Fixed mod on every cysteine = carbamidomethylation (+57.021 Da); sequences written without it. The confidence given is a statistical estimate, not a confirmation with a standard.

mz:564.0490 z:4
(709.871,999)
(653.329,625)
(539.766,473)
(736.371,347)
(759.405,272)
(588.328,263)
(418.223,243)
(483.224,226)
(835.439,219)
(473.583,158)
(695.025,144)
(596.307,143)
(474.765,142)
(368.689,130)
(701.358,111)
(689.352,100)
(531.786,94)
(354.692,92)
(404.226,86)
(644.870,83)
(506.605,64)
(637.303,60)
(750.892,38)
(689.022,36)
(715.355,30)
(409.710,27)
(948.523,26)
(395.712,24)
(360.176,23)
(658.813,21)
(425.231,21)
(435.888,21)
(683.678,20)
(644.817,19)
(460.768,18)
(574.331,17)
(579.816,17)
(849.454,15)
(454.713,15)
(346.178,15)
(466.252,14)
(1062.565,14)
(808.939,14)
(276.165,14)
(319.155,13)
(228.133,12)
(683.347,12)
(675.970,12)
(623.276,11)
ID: AVQHSNVVINLIGREW[Dioxidation]ETR (fairly high, 85%)
Mods: dioxidation on W16
Mass error: +0.3 ppm
Intensity explained: 91%
Bond coverage: 11 of 18
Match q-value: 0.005
Source protein: NADH dehydrogenase [ubiquinone] 1 alpha subcomplex subunit 9, mitochondrial (Ndufa9, Q9DC69)
Organism: Mus musculus
Labelled peaks:
internal VQ 228.133
y2 276.165
b6++ 319.155
y8+++ 360.176
b7++ 368.689
b8-NH3++ 409.710
b8++ 418.223
y10+++ 435.888
y6++ 454.713
b9-NH3++ 466.252
y11+++ 473.583
b9++ 474.765
y7++ 483.224
y12+++ 506.605
b10++ 531.786
y8++ 539.766
b11-NH3++ 579.816
b11++ 588.328
y9++ 596.307
y4 623.276
b6 637.303
y10-NH3++ 644.817
b12++ 644.870
y10++ 653.329
y17+++ 695.025
y11-NH3++ 701.358
y11++ 709.871
b7 736.371
y12-NH3++ 750.892
y12++ 759.405
y13++ 808.939
b8 835.439
b9 948.523
b10 1062.565

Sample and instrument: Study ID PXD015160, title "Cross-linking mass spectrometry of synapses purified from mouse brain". Sample: Mus musculus. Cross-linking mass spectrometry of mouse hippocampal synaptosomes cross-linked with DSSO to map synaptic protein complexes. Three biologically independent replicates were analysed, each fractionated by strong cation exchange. The sample: material: hippocampal synaptosomes; treatment: DSSO cross-linking. Proteolysis: trypsin. Instrument = LTQ Orbitrap; fragmentation = CID.